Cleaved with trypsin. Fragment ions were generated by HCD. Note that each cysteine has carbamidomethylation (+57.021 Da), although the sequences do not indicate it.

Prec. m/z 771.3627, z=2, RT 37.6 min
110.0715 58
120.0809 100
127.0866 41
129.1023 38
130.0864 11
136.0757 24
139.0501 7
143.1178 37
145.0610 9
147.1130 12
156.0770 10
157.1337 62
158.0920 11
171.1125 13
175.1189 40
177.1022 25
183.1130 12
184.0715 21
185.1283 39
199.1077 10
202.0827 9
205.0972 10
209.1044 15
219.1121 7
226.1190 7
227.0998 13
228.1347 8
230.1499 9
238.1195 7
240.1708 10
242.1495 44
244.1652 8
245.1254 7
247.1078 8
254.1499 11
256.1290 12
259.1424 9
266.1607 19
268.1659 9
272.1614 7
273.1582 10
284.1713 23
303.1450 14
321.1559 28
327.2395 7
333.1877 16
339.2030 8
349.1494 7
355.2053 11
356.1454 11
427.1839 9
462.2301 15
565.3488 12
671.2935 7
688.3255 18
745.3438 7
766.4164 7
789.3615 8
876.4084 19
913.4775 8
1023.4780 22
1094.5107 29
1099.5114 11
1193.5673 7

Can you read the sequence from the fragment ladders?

The neutral mass is 1540.711 Da for the 2+ precursor at m/z 771.3627.

Beginning at water plus a proton (19.018), read the y ions from the C-terminus:
y1 175.1189: +156.1011 = R
y3 333.1877: +158.0688 = a gap, perhaps A + S, or G + T
y4 462.2301: +129.0424 = E
y6 688.3255: +226.0954 = a gap, perhaps E + P
y7 789.3615: +101.0360 = T
y8 876.4084: +87.0469 = S
y9 1023.4780: +147.0696 = F
y10 1094.5107: +71.0327 = A
y11 1193.5673: +99.0566 = V
Last y ion to MH+: 348.15 = a gap of unknown composition

With a proton (1.007) as the starting point, the b ladder from the N-terminus reads:
b2 145.0610: +144.0537 = a gap, perhaps G + S
b3 202.0827: +57.0217 = G
b4 349.1494: +147.0667 = F

Putting the steps together: (144.0537 Da)GFVAFST(226.0954 Da)E(158.0688 Da)R. This is not a full sequence.

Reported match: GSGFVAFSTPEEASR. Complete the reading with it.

144.0537: GS, 144.053 by calculation
226.0954: PE, 226.095 by calculation
158.0688: AS, 158.069 by calculation
Calculated mass 1540.716 Da; observed 1540.711 Da.

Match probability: 0.99
Identified fragments: {"y1 +R": 175.1189, "y3 +AS": 333.1877, "y4 +E": 462.2301, "y6 +PE": 688.3255, "y7 +T": 789.3615, "y8 +S": 876.4084, "y9 +F": 1023.4780, "y10 +A": 1094.5107, "y11 +V": 1193.5673, "b2 +GS": 145.0610, "b3 +G": 202.0827, "b4 +F": 349.1494, "y1-NH3": 158.0920, "y2-NH3": 245.1254, "y6-NH3": 671.2935, "b3-H2O": 184.0715, "a4": 321.1559, "int. PEE": 356.1454, "int. PEEA": 427.1839, "immonium F": 120.0809}